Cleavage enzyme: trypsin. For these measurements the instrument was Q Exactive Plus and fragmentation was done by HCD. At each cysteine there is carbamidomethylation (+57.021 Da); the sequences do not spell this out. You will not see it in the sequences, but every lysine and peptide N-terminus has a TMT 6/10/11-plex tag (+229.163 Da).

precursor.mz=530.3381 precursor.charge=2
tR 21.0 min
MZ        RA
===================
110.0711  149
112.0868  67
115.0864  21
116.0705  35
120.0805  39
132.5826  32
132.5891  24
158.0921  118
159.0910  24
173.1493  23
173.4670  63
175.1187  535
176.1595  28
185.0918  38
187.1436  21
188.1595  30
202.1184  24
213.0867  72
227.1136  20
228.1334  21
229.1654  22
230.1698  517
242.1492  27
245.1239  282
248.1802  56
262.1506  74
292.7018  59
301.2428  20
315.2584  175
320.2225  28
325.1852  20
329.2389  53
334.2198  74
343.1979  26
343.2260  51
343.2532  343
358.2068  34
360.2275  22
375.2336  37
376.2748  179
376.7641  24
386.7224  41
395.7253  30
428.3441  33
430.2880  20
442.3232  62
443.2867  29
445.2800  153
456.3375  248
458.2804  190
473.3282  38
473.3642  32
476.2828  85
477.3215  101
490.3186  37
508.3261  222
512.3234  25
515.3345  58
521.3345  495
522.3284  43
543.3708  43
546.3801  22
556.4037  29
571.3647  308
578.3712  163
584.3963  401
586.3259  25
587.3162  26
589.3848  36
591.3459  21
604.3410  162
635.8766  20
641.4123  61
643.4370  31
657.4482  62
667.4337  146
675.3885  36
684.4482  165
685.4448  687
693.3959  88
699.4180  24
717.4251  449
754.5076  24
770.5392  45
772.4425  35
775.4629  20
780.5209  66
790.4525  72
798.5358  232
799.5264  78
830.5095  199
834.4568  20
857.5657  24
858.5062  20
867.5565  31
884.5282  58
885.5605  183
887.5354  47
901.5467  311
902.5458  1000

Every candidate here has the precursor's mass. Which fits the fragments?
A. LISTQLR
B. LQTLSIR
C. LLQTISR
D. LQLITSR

C: LLQTISR. Matched b and y ions per candidate: 7 for A, 6 for B, 12 for C and 8 for D.

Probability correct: 99%
Matched peaks: 685.44 [b4], 175.12 [y1], 230.17 [tag ion], 521.33 [precursor-18(2+)], 717.43 [y6], 584.40 [b3], 343.25 [b1], 245.12 [y2-17], 456.34 [b2], 798.54 [b5], 885.56 [b6], 315.26 [a1], 604.34 [y5], 667.43 [b4-18], 158.09 [y1-17], 476.28 [y4], 262.15 [y2], 112.09 [R-17 immonium], 780.52 [b5-18], 657.45 [a4], 375.23 [y3], 358.21 [y3-17], 428.34 [a2], 867.56 [b6-18], 556.40 [a3], 242.15 [int. LQ], 343.20 [int. LQT], 587.32 [y5-17], 586.33 [y5-18], 699.42 [y6-18], 857.57 [a6], 325.19 [int. LQT-18]